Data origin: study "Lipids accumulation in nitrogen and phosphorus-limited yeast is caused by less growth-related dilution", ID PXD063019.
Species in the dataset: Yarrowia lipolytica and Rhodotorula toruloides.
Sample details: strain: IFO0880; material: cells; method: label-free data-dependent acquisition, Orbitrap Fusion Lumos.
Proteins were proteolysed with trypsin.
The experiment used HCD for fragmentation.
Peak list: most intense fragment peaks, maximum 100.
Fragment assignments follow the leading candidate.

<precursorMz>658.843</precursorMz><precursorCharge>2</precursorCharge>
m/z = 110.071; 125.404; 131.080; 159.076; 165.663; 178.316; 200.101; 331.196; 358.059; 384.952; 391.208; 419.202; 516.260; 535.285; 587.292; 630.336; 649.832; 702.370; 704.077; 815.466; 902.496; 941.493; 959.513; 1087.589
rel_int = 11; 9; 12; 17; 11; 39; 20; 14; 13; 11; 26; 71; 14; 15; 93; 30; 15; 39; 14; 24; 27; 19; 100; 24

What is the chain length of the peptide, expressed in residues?
Residues: 14.

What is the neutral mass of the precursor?
1315.671 Da, i.e. (m/z − 1.00728) × 2.

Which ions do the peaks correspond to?
331.196: y3; 702.370: y7; 815.466: y8; 902.496: y9; 959.513: y10; 1087.589: y11; 159.076: b2; 941.493: y10-H2O; 535.285: y11-H2O^2; 131.080: a2; 649.832: precursor-H2O^2; 200.101: int AQ

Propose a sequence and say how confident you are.
1. SAAQGSLATAQSPK (confidence 99%)

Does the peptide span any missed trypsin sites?
Missed cleavages: none.

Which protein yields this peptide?
BY PROTMAP: gi|342319308|gb|EGU11257.1| Nuclear pore complex protein [Rhodotorula glutinis ATCC 204091] (FGENESH: predicted gene_1.734, A0A0K3C7R5, Rhodotorula toruloides), residues 2407 to 2420; the same sequence is also encoded elsewhere (other genes: 1).